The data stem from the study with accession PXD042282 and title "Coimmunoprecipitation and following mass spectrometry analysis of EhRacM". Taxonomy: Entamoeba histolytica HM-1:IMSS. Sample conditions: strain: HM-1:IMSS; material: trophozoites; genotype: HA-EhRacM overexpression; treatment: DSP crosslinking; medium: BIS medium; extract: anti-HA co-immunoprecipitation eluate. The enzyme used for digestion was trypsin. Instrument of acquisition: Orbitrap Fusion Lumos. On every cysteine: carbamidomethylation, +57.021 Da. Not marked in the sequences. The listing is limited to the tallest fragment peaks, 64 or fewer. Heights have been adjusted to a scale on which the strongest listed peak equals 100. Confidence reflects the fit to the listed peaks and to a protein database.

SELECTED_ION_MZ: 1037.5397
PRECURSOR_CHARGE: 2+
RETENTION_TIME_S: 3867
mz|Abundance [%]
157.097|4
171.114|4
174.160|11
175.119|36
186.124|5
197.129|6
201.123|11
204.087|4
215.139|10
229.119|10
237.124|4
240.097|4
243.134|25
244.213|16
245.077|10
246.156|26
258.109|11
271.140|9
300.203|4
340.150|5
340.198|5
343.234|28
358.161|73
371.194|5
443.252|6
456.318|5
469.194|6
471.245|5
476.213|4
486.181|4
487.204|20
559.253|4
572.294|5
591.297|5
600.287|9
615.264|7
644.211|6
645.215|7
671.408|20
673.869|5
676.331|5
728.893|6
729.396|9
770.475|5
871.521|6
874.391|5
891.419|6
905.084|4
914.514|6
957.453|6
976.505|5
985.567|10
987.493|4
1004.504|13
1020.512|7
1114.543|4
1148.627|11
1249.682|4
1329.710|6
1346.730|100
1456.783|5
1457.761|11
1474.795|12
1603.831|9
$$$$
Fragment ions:
343.234: y3
456.318: y4
671.408: y6
770.475: y7
871.521: y8
985.567: y9
1148.627: y10
1249.682: y11
1346.730: y12
673.869: y12++
1474.795: y13
1603.831: y14
243.134: b2
358.161: b3
471.245: b4
600.287: b5
1329.710: y12-NH3
1456.783: y13-H2O
1457.761: y13-NH3
728.893: y13-H2O++
340.150: b3-H2O
215.139: a2
443.252: a4
572.294: a5
197.129: int PV
201.123: int TV
229.119: int DL
240.097: int EQ-H2O
245.077: int ED
258.109: int EQ
371.194: int LEQ
476.213: int PTYN
487.204: int EDLE
676.331: int PTYNTV
729.396: y13-H2O++ isotope
Possible sequences:
1. IEDLEQPTYNTVSQLPVK (confident)
Elemental formula: C92H148N22O32
Calculated monoisotopic mass: 2073.0630 Da
Mass error: +0.9 ppm
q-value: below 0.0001
Neutral mass: 2073.065 Da
Residues whose order the peaks leave open: I1-E2, S13-Q14, P16-K18